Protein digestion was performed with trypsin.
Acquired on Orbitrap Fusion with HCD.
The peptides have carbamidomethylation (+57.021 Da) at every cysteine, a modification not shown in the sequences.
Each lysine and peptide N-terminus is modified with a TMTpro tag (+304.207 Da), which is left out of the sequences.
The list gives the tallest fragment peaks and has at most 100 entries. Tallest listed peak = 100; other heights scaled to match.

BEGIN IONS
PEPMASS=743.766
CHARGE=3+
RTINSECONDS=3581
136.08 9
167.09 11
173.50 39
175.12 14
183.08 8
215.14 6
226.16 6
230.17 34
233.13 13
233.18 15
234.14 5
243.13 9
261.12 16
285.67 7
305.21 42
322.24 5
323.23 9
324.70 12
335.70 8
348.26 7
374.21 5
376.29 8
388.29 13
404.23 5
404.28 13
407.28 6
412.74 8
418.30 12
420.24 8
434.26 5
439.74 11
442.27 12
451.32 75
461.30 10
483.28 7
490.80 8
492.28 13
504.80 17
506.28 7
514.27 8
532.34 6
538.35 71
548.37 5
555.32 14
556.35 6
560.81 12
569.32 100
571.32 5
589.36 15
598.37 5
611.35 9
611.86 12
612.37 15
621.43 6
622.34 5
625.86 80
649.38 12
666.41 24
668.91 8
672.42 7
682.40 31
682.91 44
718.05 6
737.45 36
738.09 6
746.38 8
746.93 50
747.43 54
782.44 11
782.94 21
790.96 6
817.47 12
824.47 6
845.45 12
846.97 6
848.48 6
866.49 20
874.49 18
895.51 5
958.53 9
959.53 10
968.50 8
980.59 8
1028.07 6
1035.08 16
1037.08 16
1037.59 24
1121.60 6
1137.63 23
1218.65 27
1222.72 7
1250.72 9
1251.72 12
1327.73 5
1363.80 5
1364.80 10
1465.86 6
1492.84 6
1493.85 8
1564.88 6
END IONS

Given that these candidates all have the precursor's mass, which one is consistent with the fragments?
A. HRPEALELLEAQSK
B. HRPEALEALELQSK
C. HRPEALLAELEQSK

Choose A, HRPEALELLEAQSK. Count the b and y ions that match: 22 for A, 14 for B and 13 for C.

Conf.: confident, 99%
Interpreted peaks:
215.14: internal-LE-CO
226.16: y1^2
243.13: internal-LE
305.21: whole tag
324.70: y3-H2O^2
404.23: b4-NH3^2
412.74: b4^2
439.74: b5-NH3^2
442.27: b1
451.32: y1
504.80: b6^2
538.35: y2
560.81: b7-NH3^2
569.32: b7^2
598.37: b2
611.35: y8^2
625.86: b8^2
649.38: y3-NH3
666.41: y3
682.40: b9^2
682.91: b9^2+i
737.45: y4
738.09: prec-NH3^3
746.93: b10^2
747.43: b10^2+i
782.44: b11^2
824.47: b4
848.48: y5-H2O
866.49: y5
895.51: b5
1137.63: b7
1222.72: a8
1250.72: b8
1251.72: b8+i
1363.80: b9
1492.84: b10
1493.85: b10+i